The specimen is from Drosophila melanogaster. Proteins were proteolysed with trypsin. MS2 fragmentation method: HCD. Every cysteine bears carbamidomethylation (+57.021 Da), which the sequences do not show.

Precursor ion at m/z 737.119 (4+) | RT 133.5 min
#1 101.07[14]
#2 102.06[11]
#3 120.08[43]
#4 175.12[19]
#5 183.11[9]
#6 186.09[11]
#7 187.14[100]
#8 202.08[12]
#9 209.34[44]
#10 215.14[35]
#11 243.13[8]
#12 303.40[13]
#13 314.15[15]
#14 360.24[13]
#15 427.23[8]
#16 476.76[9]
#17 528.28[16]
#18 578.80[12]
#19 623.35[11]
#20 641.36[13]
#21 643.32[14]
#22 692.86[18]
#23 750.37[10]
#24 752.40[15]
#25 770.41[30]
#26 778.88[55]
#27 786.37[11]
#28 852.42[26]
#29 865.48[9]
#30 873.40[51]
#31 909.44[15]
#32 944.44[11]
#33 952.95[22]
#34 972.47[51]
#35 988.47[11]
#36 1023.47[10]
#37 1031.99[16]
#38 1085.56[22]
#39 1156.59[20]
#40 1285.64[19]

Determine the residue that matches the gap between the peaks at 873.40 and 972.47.
The two peaks differ by 99.07; this matches valine (V), residue mass 99.07.

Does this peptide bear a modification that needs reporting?
Nope.

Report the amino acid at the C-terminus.
Arginine, symbol R.

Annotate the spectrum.
y1 +R = 175.12, y3 +GK = 360.24, y6 +CHE = 786.37, y7 +S = 873.40, y8 +V = 972.47, y9 +I = 1085.56, y10 +A = 1156.59, y10++ = 578.80, y11 +E = 1285.64, y11++ = 643.32, y12++ +V = 692.86, y13++ +D = 750.37, y14++ +G = 778.88, y15++ +F = 852.42, y16++ +N = 909.44, y17++ +S = 952.95, y18++ +A = 988.47, y19++ +S = 1031.99, b2 +TI = 215.14, b5 +GQQ = 528.28, b6 +L = 641.36, b7 +E = 770.41, y17-NH3++ = 944.44, b6-H2O = 623.35, b7-H2O = 752.40, b8-H2O = 865.48, a2 = 187.14, internal GQ = 186.09, internal SN = 202.08, internal LE = 243.13, internal GQQ = 314.15, internal IGQQ = 427.23, immonium Q = 101.07, immonium E = 102.06, immonium F = 120.08

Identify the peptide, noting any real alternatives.
TIGQQLELSASNFGDVEAIVSCHEGKR, 0.99

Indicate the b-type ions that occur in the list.
b2, b5, b6 and b7.

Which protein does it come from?
Medium-chain acyl-CoA ligase ACSF2, mitochondrial (Acsf2, Q9VMR6), residues 48 to 74.

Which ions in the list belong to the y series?
y1, y3, y6, y7, y8, y9, y10, y11, y12, y13, y14, y15, y16, y17, y18 and y19.